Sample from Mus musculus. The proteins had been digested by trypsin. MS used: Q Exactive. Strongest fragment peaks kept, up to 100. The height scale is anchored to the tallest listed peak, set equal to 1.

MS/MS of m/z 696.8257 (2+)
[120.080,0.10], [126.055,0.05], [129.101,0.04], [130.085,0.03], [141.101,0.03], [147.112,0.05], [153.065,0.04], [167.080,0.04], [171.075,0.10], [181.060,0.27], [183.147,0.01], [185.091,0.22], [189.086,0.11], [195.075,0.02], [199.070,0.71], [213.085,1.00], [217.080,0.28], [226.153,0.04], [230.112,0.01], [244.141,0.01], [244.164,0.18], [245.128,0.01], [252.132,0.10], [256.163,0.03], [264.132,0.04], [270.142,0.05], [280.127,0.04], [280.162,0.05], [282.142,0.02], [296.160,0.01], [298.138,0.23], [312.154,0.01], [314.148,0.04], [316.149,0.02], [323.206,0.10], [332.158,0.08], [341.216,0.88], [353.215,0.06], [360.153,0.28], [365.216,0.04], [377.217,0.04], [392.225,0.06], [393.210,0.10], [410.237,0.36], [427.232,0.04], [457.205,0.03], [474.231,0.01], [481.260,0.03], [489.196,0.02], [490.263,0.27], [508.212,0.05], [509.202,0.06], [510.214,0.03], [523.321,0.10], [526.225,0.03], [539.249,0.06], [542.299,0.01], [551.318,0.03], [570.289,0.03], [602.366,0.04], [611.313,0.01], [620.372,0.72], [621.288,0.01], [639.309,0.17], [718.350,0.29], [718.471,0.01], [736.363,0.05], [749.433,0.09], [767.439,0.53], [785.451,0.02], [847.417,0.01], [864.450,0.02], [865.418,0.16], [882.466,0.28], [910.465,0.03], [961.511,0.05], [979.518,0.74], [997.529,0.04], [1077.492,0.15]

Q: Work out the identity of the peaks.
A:
y1	147.11
y2	244.16
y3	341.22
y4	508.21
y6	718.35
y7	865.42
y9	1077.49
y9 2+	539.25
b2	217.08
b3	316.15
y1-H2O	129.10
y1-NH3	130.09
y2-H2O	226.15
y3-H2O	323.21
y4-H3PO4	410.24
y5-H3PO4	523.32
y6-H3PO4	620.37
y7-H3PO4	767.44
y8-H3PO4	882.47
y9-H3PO4	979.52
y9-H3PO4 2+	490.26
b2-H2O	199.07
b3-H2O	298.14
b5-H2O	510.21
a2	189.09
PD-CO internal	185.09
PD internal	213.09
FP internal	245.13
VPD internal	312.15
PDF internal	360.15
PDFP internal	457.21
PDFPL internal	570.29
imm. F	120.08

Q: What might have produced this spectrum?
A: ESVPDFPLS[+79.9663]PPK (confidence 0.99)

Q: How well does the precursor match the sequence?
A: Calculation gives m/z 696.8260, hence an error of -0.4 ppm.

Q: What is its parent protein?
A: Stathmin (Stmn1, P54227), residues 30 to 41.

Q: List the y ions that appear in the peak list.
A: y1, y2, y3, y4, y6, y7 and y9.